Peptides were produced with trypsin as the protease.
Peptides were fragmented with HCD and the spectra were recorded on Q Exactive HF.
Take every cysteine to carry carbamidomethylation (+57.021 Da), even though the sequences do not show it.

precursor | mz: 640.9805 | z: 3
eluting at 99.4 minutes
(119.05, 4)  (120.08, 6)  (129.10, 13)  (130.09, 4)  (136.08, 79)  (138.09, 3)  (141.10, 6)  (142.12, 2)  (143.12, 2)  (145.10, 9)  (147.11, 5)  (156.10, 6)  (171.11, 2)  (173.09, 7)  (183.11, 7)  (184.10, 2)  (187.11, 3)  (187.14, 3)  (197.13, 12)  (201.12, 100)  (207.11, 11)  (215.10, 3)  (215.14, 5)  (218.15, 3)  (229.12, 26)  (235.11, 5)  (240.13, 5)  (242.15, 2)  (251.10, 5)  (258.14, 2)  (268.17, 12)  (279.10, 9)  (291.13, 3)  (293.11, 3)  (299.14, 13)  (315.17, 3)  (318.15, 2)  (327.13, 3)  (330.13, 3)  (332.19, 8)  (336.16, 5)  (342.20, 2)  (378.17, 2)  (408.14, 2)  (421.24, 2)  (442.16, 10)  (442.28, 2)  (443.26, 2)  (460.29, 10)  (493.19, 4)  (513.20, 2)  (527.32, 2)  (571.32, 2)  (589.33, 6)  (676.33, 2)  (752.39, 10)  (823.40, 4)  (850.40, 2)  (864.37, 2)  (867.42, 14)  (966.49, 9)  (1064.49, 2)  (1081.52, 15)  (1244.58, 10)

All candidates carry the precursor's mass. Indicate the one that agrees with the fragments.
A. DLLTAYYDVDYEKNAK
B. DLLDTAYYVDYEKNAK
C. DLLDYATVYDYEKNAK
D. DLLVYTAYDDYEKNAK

A, namely DLLTAYYDVDYEKNAK. Matched b and y fragment ions: 12 for A, 10 for B, 9 for C and 9 for D.

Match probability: 99%
Identified fragments: 147.11 [y1], 218.15 [y2], 332.19 [y3], 460.29 [y4], 589.33 [y5], 752.39 [y6], 867.42 [y7], 966.49 [y8], 1081.52 [y9], 1244.58 [y10], 229.12 [b2], 342.20 [b3], 129.10 [y1-H2O], 130.09 [y1-NH3], 315.17 [y3-NH3], 442.28 [y4-H2O], 443.26 [y4-NH3], 571.32 [y5-H2O], 850.40 [y7-NH3], 1064.49 [y9-NH3], 201.12 [a2], 145.10 [int(TA-CO)], 173.09 [int(TA)], 187.11 [int(DV-CO)], 187.14 [int(LT-CO)], 197.13 [int(LT-H2O)], 207.11 [int(AY-CO)], 215.10 [int(DV)], 215.14 [int(LT)], 235.11 [int(AY)], 240.13 [int(EK-H2O)], 251.10 [int(YD-CO)], 258.14 [int(EK)], 279.10 [int(YD)], 293.11 [int(YE)], 299.14 [int(YY-CO)], 318.15 [int(TAY-H2O)], 327.13 [int(YY)], 330.13 [int(DVD)], 336.16 [int(TAY)], 378.17 [int(YDV)], 408.14 [int(DYE)], 442.16 [int(YYD)], 493.19 [int(YDVD)], 513.20 [int(AYYD)], 136.08 [imm Y]